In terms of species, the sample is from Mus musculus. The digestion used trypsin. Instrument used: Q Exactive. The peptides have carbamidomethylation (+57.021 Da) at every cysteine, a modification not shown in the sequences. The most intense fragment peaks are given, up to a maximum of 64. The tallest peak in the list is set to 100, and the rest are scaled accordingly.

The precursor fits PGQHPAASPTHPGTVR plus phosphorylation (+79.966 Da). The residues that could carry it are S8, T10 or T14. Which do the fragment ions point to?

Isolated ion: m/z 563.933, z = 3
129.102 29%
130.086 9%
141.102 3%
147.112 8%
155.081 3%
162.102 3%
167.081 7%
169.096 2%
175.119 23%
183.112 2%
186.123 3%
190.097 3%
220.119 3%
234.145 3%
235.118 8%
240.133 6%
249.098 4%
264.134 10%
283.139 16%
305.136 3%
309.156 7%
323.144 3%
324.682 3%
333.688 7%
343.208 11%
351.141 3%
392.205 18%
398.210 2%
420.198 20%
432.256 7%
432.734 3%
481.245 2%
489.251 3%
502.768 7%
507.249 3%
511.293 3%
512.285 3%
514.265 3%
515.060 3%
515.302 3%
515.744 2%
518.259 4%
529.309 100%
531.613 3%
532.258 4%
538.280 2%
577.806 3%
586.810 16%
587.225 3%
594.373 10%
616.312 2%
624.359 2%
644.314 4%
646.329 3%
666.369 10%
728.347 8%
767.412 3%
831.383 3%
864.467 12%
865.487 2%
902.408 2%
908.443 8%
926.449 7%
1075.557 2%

S8 bears the modification, and the peptide is PGQHPAAS(ph)PTHPGTVR. S8, not T10, is consistent with y8++ at 432.734, y7 at 767.412 and y8 at 864.467. S8, not T14, is consistent with y5 at 529.309, y6 at 666.369 and y8 at 864.467.

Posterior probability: 99%
Identified fragments: internal PA-CO 141.10, b2 155.08, internal PA 169.10, y1 175.12, internal HP 235.12, internal PAA 240.13, b3 283.14, internal GQH 323.14, y6-H2O++ 324.68, y6++ 333.69, a4 392.21, b4 420.20, y4 432.26, y8++ 432.73, y10-H3PO4++ 502.77, y5-H2O 511.29, y5-NH3 512.29, y5 529.31, b11-H3PO4++ 532.26, y11-H3PO4++ 538.28, y12-H3PO4++ 586.81, y6 666.37, b8-H3PO4 728.35, y7 767.41, y8 864.47, b10-H3PO4 926.45, y11-H3PO4 1075.56